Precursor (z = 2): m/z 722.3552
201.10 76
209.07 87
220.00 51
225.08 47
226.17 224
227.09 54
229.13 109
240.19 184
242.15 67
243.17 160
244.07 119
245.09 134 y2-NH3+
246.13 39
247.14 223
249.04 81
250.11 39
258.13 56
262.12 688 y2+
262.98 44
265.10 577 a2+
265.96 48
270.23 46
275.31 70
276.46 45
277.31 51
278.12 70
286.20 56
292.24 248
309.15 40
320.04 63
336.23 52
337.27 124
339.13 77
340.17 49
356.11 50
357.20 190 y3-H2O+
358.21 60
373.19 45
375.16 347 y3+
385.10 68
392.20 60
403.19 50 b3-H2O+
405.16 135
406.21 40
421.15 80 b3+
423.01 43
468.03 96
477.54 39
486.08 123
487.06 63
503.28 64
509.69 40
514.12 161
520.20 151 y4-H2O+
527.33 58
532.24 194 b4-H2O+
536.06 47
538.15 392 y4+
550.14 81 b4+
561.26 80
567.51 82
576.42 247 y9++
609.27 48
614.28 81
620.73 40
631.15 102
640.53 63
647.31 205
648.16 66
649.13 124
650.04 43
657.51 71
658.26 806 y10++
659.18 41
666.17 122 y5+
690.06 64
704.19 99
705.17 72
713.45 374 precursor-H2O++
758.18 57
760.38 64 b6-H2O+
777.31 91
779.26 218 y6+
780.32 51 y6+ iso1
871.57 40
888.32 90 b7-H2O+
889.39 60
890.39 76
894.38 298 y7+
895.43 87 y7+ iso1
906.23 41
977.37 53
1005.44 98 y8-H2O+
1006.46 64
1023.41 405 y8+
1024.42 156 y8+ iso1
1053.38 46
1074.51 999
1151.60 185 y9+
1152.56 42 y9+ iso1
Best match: EYKEDLQYLDK (prob. 99%)
Modifications: none
Mass error: +2.0 ppm
Share of listed intensity explained: 48%
Bond coverage: 9 of 10
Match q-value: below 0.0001
Source protein: Manganese-binding lipoprotein MntA (mntA, O34385)
Residues: 168-178
Protein's organism: Bacillus subtilis

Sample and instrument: The sample analysed here came from Bacillus subtilis subsp. subtilis NCIB 3610 = ATCC 6051 = DSM 10. Digestion enzyme: trypsin. Peptide fragmentation: HCD. Fragment m/z values are accurate only to about 0.5.